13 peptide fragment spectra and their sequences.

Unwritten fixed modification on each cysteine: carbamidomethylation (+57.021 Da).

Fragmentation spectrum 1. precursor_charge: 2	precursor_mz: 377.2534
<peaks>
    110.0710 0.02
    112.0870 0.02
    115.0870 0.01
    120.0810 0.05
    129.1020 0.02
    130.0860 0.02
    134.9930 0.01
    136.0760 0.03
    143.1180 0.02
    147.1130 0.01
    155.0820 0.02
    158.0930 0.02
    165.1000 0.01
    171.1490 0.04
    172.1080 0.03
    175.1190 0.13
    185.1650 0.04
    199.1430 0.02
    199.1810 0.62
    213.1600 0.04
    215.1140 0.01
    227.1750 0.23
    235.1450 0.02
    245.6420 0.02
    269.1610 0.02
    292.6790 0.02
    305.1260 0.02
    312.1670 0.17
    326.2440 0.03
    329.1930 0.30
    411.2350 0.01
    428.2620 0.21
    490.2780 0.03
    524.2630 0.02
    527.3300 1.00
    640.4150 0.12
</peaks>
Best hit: IIVVPGR (confidence 99%)
Modified residues: none
Calculated mass: 752.4909 Da
Matched intensity: 89%
Cleavages seen: 5 of 6
Peak annotations:
ion	m/z
immonium R-NH3	112.09
int PG	155.08
y1-NH3	158.09
int VV-CO	171.15
y1	175.12
int IV-CO	185.17
int VV	199.14
a2	199.18
int IV	213.16
y2-NH3	215.11
b2	227.18
y3-NH3	312.17
b3	326.24
y3	329.19
y4-NH3	411.24
y4	428.26
y5	527.33
y6	640.42

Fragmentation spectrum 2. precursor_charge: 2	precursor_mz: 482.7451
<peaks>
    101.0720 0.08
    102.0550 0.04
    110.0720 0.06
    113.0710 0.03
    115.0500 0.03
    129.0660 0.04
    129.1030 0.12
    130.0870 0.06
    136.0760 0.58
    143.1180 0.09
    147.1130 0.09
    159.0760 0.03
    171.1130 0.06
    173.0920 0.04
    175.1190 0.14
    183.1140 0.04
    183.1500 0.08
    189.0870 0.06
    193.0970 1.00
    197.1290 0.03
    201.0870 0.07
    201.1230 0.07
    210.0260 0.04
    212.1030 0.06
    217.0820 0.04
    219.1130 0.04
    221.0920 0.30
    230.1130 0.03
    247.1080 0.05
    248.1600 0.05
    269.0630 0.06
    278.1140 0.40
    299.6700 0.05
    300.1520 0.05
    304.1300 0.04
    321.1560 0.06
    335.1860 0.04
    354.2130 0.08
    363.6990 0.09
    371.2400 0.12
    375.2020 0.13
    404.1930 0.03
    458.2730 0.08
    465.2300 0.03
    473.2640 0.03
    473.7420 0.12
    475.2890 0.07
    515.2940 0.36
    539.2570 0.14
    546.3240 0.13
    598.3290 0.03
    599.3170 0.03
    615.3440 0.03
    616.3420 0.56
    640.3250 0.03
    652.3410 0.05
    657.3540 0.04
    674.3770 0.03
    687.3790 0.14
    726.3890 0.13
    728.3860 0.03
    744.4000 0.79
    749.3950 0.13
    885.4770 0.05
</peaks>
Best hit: GYGATGSPVR (confidence 99%)
Modified residues: none
Calculated mass: 963.4774 Da
Matched intensity: 70%
Cleavages seen: 7 of 9
Peak annotations:
ion	m/z
int GA-CO	101.07
int GA	129.07
immonium Y	136.08
int TG	159.08
int AT	173.09
y1	175.12
a2	193.10
int PV	197.13
int GAT-H2O	212.10
b2	221.09
int GAT	230.11
b3	278.11
y6-H2O++	299.67
y7-H2O++	335.19
y3-NH3	354.21
y8-H2O++	363.70
y3	371.24
y4	458.27
precursor-H2O++	473.74
y5	515.29
y6-H2O	598.33
y6-NH3	599.32
y6	616.34
y7	687.38
y8-H2O	726.39
y8	744.40

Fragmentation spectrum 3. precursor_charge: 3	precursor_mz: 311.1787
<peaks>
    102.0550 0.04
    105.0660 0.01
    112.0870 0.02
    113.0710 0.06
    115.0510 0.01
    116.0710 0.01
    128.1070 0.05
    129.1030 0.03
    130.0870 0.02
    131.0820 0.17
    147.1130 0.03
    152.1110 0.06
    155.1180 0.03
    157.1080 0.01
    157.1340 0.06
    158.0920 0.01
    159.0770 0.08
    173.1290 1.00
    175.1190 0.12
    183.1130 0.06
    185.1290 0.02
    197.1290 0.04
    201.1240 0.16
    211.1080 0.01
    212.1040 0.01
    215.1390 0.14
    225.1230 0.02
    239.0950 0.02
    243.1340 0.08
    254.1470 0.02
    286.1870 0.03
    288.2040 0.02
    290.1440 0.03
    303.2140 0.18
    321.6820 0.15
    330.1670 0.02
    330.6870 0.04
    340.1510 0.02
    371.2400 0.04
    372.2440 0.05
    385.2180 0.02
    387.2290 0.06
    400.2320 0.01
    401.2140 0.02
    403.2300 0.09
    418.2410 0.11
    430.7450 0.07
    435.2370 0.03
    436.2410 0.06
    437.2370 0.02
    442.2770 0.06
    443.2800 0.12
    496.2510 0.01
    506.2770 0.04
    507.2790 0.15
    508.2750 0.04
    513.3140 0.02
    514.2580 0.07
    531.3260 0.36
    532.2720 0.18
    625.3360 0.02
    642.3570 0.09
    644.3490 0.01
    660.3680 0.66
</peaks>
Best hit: ASIELDRK (confidence 99%)
Modified residues: none
Calculated mass: 930.5134 Da
Matched intensity: 71%
Cleavages seen: 7 of 7
Peak annotations:
ion	m/z
immonium E	102.06
immonium R-NH3	112.09
y1-H2O	129.10
y1-NH3	130.09
a2	131.08
y1	147.11
y2++	152.11
b2	159.08
int SI-CO	173.13
int SI-H2O	183.11
int SI	201.12
int IE-CO	215.14
int IE-H2O	225.12
int IE	243.13
b3-H2O	254.15
y2-NH3	286.19
y2	303.21
y5-H2O++	321.68
int SIE	330.17
y5++	330.69
int LDR	385.22
y6++	387.23
y3-H2O	400.23
y3-NH3	401.21
y3	418.24
y7++	430.75
y4-H2O	513.31
y4	531.33
y5-H2O	642.36
y5	660.37

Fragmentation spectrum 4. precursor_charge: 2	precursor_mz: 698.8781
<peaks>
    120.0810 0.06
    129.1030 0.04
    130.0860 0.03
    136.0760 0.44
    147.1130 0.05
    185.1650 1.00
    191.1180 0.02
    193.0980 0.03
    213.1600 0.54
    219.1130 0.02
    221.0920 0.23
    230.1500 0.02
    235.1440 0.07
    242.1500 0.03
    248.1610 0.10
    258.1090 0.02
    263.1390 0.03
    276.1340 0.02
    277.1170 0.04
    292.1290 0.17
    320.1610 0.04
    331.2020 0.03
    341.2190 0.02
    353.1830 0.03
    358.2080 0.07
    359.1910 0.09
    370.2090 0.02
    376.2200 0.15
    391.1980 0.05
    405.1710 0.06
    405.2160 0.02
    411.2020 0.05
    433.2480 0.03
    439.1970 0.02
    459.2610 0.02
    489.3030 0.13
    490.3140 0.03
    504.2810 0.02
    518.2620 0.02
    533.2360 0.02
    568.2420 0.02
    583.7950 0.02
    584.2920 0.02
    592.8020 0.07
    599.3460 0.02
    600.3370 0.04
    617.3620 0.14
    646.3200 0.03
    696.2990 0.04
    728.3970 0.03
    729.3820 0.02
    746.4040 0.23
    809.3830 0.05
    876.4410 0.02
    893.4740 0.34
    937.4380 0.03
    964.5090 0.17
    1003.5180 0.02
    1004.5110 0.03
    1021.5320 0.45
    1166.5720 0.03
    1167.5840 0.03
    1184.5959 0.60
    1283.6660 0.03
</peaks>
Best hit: IVYGAFEQIQTK (confidence 99%)
Modified residues: none
Calculated mass: 1395.7398 Da
Matched intensity: 92%
Cleavages seen: 11 of 11
Peak annotations:
ion	m/z
immonium F	120.08
y1-H2O	129.10
y1-NH3	130.09
immonium Y	136.08
y1	147.11
a2	185.17
int AF-CO	191.12
int YG-CO	193.10
b2	213.16
int AF	219.11
int YG	221.09
y2-H2O	230.15
int VY-CO	235.14
int QI	242.15
y2	248.16
int EQ	258.11
int VY	263.14
int GAF	276.13
int FE	277.12
int YGA	292.13
int VYG	320.16
y3-H2O	358.21
y3-NH3	359.19
int QIQ	370.21
b3	376.22
int VYGA	391.20
b4	433.25
int YGAF	439.20
y4	489.30
b5	504.28
int FEQI	518.26
y10-H2O++	583.80
y10-NH3++	584.29
y10++	592.80
y5-H2O	599.35
y5-NH3	600.34
y5	617.36
y6-H2O	728.40
y6-NH3	729.38
y6	746.40
y7-NH3	876.44
y7	893.47
y8	964.51
b9-H2O	1003.52
b9-NH3	1004.51
b9	1021.53
y10	1184.60
y11	1283.67

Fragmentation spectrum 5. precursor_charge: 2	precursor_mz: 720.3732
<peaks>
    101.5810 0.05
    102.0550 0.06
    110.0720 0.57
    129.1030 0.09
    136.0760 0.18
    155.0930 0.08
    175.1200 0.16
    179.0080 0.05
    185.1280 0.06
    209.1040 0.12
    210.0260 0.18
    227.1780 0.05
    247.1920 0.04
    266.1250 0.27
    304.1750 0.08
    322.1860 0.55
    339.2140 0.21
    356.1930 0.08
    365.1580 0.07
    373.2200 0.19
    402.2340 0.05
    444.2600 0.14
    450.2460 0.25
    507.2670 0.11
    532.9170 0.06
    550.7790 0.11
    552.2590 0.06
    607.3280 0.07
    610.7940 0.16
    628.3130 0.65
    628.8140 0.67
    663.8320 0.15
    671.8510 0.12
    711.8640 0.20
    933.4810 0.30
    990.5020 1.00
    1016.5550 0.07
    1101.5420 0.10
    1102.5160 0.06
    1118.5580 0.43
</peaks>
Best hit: IAHQGPQTYAPTR (confidence 99%)
Modified residues: none
Calculated mass: 1438.7317 Da
Matched intensity: 82%
Cleavages seen: 9 of 12
Peak annotations:
ion	m/z
immonium H	110.07
immonium Y	136.08
y1	175.12
b2	185.13
int AH	209.10
int HQ	266.13
b3-H2O	304.18
b3	322.19
y3-NH3	356.19
y3	373.22
y4	444.26
b4	450.25
b5	507.27
y10-H2O++	550.78
y5	607.33
y11++	628.31
y11++ iso1	628.81
y12++	663.83
precursor-NH3++	711.86
y8	933.48
y9	990.50
y10-NH3	1101.54
y10	1118.56

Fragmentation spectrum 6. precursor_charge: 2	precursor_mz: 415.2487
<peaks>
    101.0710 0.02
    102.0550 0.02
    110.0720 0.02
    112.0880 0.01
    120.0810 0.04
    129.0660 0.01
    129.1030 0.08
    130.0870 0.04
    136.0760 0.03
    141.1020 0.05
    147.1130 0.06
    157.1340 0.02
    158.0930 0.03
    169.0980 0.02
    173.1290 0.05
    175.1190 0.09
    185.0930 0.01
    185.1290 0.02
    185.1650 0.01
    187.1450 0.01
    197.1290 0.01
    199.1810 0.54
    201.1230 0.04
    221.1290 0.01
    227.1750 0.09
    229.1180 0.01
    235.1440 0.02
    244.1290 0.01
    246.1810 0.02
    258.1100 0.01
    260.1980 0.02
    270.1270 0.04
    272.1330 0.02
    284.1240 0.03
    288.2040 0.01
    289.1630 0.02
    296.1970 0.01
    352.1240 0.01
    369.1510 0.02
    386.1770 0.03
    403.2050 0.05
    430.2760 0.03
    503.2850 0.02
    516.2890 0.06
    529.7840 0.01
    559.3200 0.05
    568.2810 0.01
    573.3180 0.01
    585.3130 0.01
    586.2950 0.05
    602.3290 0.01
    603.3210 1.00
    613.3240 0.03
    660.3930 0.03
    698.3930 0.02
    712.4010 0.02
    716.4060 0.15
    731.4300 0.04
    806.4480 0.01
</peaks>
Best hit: IISLNNR (confidence 99%)
Modified residues: none
Calculated mass: 828.4818 Da
Matched intensity: 71%
Cleavages seen: 6 of 6
Peak annotations:
ion	m/z
immonium R-NH3	112.09
y1-NH3	158.09
int IS-CO	173.13
y1	175.12
a2	199.18
int IS	201.12
b2	227.18
y2-NH3	272.13
y2	289.16
b3-H2O	296.20
y3-NH3	386.18
y3	403.21
y4	516.29
y5-H2O	585.31
y5-NH3	586.30
y5	603.32
y6-H2O	698.39
y6	716.41

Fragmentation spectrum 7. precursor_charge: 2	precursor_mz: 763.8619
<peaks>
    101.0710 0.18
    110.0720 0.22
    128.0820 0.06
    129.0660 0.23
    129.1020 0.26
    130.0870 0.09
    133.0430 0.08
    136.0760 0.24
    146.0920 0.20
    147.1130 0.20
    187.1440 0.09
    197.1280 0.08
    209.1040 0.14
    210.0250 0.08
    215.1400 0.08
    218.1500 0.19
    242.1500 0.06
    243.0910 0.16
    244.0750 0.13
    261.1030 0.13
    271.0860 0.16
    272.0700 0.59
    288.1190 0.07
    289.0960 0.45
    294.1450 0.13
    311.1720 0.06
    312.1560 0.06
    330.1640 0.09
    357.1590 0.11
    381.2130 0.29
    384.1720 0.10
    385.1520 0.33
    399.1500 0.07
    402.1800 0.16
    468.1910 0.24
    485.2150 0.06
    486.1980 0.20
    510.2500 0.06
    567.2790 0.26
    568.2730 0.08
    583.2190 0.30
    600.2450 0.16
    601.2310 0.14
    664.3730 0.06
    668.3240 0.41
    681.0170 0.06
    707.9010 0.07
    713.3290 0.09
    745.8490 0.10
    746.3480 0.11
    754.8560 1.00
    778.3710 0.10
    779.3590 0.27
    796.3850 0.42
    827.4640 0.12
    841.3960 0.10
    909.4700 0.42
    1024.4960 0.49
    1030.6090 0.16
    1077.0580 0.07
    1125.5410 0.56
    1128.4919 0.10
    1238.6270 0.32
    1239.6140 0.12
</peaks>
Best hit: QCLTDIQTGEYAK (confidence 99%)
Modified residues: only the fixed ones
Calculated mass: 1525.7083 Da
Matched intensity: 74%
Cleavages seen: 10 of 12
Peak annotations:
ion	m/z
a1	101.07
y1-H2O	129.10
y1-NH3	130.09
immonium C(cam)	133.04
immonium Y	136.08
y1	147.11
int LT-CO	187.14
int LT-H2O	197.13
int LT	215.14
y2	218.15
int IQ	242.15
a2	261.10
b2-H2O	271.09
b2-NH3	272.07
int TGE	288.12
b2	289.10
int LTD-H2O	312.16
int LTD	330.16
y3	381.21
b3-H2O	384.17
b3-NH3	385.15
b3	402.18
b4-H2O	485.22
b4-NH3	486.20
y5	567.28
b5-H2O	600.25
b5-NH3	601.23
y6	668.32
b6-H2O	713.33
precursor-H2O++	754.86
y7-H2O	778.37
y7-NH3	779.36
y7	796.39
b7-H2O	841.40
y8	909.47
y9	1024.50
y10	1125.54
b10-H2O	1128.49
y11	1238.63

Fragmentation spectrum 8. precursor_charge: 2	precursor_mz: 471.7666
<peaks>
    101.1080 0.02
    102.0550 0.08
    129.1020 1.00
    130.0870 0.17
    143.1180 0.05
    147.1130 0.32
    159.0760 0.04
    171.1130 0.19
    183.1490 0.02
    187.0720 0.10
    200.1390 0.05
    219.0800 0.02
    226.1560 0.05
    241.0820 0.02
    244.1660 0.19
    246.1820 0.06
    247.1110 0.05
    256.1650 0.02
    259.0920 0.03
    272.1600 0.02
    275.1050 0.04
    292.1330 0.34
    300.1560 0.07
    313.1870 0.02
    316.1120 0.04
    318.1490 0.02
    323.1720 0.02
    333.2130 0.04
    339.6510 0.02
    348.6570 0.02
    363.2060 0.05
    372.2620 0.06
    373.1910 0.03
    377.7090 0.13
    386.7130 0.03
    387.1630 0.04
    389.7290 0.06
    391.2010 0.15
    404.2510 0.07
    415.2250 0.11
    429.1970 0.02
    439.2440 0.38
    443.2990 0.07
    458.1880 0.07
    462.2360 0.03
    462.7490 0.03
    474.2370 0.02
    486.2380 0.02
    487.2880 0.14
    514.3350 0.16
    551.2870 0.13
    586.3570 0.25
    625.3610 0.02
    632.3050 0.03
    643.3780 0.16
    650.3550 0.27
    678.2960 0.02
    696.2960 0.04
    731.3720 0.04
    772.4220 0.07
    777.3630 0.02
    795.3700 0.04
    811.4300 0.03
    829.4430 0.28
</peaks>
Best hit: LGEEAAKPK (confidence 99%)
Modified residues: none
Calculated mass: 941.5182 Da
Matched intensity: 54%
Cleavages seen: 8 of 8
Peak annotations:
ion	m/z
immonium K	101.11
immonium E	102.06
y1-H2O	129.10
y1-NH3	130.09
a2	143.12
y1	147.11
b2	171.11
y2-H2O	226.16
y2	244.17
a3	272.16
b3	300.16
y6-H2O++	313.19
int GEE	316.11
y3	372.26
y7-H2O++	377.71
y7++	386.71
y8++	415.23
b4	429.20
y4	443.30
y5	514.34
y6	643.38
y7	772.42
y8-H2O	811.43
y8	829.44

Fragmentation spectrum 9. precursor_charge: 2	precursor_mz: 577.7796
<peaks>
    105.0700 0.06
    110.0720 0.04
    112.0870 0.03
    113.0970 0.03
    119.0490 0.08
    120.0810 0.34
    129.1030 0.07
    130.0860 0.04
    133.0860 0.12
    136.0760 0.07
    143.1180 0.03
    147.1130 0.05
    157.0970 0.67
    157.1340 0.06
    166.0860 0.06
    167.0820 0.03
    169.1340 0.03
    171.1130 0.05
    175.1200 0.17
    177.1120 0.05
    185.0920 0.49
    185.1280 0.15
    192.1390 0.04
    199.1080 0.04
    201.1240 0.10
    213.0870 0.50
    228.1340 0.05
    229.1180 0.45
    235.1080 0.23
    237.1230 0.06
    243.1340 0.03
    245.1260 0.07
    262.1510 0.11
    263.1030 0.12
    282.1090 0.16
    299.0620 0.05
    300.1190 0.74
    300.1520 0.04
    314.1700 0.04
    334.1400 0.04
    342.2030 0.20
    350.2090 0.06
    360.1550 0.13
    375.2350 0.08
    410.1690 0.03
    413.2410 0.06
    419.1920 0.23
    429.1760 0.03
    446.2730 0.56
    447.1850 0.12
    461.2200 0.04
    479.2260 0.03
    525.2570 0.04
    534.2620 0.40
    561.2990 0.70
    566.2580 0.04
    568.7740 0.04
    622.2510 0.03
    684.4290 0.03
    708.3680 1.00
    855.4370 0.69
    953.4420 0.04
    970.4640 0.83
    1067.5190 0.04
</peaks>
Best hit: SPDFFDALSR (confidence 99%)
Modified residues: none
Calculated mass: 1153.5404 Da
Matched intensity: 82%
Cleavages seen: 9 of 9
Peak annotations:
ion	m/z
immonium R-NH3	112.09
immonium F	120.08
a2	157.10
int AL-CO	157.13
b2-H2O	167.08
y1	175.12
b2	185.09
int AL	185.13
int LS	201.12
int PD	213.09
int DF-CO	235.11
y2-NH3	245.13
y2	262.15
int DF	263.10
b3-H2O	282.11
b3	300.12
int FDA	334.14
int PDF	360.16
y3	375.24
int DFF	410.17
a4	419.19
b4-H2O	429.18
y4	446.27
b4	447.19
y9-H2O++	525.26
y9++	534.26
y5	561.30
precursor-H2O++	568.77
int PDFFD	622.25
y6	708.37
y7	855.44
y8-NH3	953.44
y8	970.46
y9	1067.52

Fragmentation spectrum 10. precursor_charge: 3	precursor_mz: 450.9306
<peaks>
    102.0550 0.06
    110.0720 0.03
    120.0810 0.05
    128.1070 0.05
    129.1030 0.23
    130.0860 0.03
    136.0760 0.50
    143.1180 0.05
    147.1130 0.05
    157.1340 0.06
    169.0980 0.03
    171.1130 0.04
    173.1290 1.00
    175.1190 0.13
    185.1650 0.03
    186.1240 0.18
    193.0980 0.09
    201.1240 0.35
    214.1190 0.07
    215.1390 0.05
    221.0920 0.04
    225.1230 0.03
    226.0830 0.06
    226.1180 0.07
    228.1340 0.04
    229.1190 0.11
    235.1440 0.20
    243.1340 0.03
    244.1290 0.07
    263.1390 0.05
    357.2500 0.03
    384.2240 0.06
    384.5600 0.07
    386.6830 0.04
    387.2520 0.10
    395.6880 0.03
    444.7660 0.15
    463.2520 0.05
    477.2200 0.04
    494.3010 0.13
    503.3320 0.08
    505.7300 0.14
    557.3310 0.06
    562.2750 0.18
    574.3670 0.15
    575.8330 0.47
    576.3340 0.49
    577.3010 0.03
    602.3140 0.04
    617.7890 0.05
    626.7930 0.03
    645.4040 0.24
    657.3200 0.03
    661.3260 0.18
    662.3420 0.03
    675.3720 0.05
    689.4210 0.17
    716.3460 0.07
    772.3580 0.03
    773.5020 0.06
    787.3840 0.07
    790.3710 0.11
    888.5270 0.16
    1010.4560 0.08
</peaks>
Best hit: SIYVDKAASLKR (confidence 99%)
Modified residues: none
Calculated mass: 1349.7667 Da
Matched intensity: 60%
Cleavages seen: 8 of 11
Peak annotations:
ion	m/z
immonium Y	136.08
a2	173.13
y1	175.12
b2	201.12
int YV-CO	235.14
int DK	244.13
int YV	263.14
y10+++	384.22
y10+++ iso1	384.56
y7++	387.25
y8++	444.77
b4	463.25
y9++	494.30
y4	503.33
y5	574.37
y10++	575.83
y10++ iso1	576.33
y6	645.40
y7	773.50
y8	888.53

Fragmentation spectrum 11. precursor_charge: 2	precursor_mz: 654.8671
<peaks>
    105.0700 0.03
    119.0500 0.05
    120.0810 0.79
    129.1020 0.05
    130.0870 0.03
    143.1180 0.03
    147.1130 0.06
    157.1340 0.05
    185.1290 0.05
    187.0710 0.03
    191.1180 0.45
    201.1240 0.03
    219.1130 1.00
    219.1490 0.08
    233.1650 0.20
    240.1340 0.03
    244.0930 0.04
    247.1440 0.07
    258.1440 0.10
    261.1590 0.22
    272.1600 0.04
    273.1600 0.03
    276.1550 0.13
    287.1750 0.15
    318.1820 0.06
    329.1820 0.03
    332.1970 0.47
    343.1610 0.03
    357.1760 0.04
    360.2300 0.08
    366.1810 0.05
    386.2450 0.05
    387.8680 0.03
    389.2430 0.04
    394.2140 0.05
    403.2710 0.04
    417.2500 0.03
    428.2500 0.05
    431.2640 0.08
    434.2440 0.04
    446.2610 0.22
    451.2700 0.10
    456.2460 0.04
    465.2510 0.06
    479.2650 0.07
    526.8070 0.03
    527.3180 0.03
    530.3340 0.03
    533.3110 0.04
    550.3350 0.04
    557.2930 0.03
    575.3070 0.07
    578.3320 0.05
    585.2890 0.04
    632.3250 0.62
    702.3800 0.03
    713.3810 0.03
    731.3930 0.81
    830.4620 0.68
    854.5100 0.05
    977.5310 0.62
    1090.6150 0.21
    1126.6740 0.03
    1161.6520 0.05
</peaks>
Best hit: FALFVVGEGIEK (confidence 99%)
Modified residues: none
Calculated mass: 1307.7125 Da
Matched intensity: 87%
Cleavages seen: 11 of 11
Peak annotations:
ion	m/z
immonium F	120.08
y1-H2O	129.10
y1-NH3	130.09
y1	147.11
int AL-CO	157.13
int AL	185.13
int GE	187.07
a2	191.12
b2	219.11
int FV-CO	219.15
int LF-CO	233.17
int GEG	244.09
int FV	247.14
y2-H2O	258.14
int LF	261.16
y2	276.16
b3	332.20
int VGEG	343.16
int GEGI	357.18
int LFV	360.23
y3	389.24
y4-H2O	428.25
int ALFV	431.26
y4	446.26
a4	451.27
b4	479.27
a5	550.34
y5-H2O	557.29
y5	575.31
b5	578.33
y6	632.33
y7-H2O	713.38
y7	731.39
y8	830.46
y9	977.53
y10	1090.62
y11	1161.65

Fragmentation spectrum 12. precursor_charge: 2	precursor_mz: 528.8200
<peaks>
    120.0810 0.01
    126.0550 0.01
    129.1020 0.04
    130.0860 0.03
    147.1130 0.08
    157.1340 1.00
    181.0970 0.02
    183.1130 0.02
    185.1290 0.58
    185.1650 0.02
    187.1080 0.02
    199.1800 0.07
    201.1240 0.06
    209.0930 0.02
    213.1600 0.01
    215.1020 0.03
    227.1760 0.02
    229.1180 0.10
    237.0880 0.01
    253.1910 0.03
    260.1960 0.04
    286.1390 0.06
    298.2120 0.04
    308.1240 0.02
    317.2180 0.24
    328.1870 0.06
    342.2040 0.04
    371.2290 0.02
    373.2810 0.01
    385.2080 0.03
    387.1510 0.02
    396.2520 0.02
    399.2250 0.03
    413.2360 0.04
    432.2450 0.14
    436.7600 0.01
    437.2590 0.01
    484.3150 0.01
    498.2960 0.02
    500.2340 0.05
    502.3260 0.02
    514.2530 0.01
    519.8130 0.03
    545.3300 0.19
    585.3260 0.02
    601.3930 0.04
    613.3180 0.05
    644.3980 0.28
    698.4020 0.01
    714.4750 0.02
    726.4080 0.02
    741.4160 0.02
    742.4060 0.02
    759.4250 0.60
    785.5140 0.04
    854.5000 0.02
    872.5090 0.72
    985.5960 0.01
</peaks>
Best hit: ALLDVIDGLK (confidence 99%)
Modified residues: none
Calculated mass: 1055.6227 Da
Matched intensity: 90%
Cleavages seen: 9 of 9
Peak annotations:
ion	m/z
y1-H2O	129.10
y1-NH3	130.09
y1	147.11
a2	157.13
b2	185.13
int VI-CO	185.17
int DV-CO	187.11
int LL-CO	199.18
int LD-CO	201.12
int VI	213.16
int DV	215.10
int LL	227.18
int LD	229.12
y2	260.20
int IDG	286.14
b3	298.21
y3	317.22
int LDV	328.19
int LLD	342.20
int VIDG	385.21
int IDGL	399.23
b4	413.24
y4	432.25
y8++	436.76
y8++ iso1	437.26
precursor-H2O++	519.81
y5	545.33
y6	644.40
y7-H2O	741.42
y7-NH3	742.41
y7	759.43
y8-H2O	854.50
y8	872.51
y9	985.60

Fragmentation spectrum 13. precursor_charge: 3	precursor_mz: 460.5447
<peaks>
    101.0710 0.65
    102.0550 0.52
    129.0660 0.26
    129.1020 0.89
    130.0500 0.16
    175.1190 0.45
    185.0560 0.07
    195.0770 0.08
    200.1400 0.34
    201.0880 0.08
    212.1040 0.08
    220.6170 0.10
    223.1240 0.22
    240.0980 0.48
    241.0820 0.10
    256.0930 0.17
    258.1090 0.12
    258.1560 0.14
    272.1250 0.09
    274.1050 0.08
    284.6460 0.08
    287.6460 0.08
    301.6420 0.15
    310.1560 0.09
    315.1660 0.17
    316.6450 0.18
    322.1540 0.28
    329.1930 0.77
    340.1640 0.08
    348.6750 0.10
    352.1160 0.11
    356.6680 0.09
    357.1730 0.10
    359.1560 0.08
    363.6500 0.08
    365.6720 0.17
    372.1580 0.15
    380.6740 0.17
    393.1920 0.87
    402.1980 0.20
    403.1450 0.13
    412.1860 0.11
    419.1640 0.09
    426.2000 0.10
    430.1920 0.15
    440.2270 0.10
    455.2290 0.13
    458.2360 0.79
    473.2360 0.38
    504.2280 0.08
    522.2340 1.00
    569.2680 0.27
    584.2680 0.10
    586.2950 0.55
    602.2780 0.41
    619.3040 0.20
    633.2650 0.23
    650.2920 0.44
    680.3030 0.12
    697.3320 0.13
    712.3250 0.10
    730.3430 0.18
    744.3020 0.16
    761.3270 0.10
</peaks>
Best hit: AKDSAEQQEAM[Oxidation]R (confidence 99%)
Modified residues: oxidation on M11
Calculated mass: 1378.6147 Da
Matched intensity: 71%
Cleavages seen: 10 of 11
Peak annotations:
ion	m/z
immonium Q	101.07
immonium E	102.06
y1	175.12
b2	200.14
int AE	201.09
int EQ-H2O	240.10
int DSA-H2O	256.09
int EQ	258.11
y2-CH4SO	258.16
int DSA	274.11
b6++	301.64
b3	315.17
y5-H2O++	316.65
y2	322.15
y3-CH4SO	329.19
b7-H2O++	356.67
b7++	365.67
y6-H2O++	380.67
y3	393.19
b4	402.20
int DSAE	403.15
b5-H2O	455.23
y4-CH4SO	458.24
b5	473.24
y4-H2O	504.23
y4	522.23
b6-H2O	584.27
y5-CH4SO	586.30
b6	602.28
y5-NH3	633.27
y5	650.29
b7-H2O	712.33
b7	730.34
y6-NH3	761.33

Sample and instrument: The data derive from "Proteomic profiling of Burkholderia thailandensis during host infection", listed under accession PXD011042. Species in the dataset: Homo sapiens and Burkholderia thailandensis. Protease used: trypsin. Recorded on Q Exactive.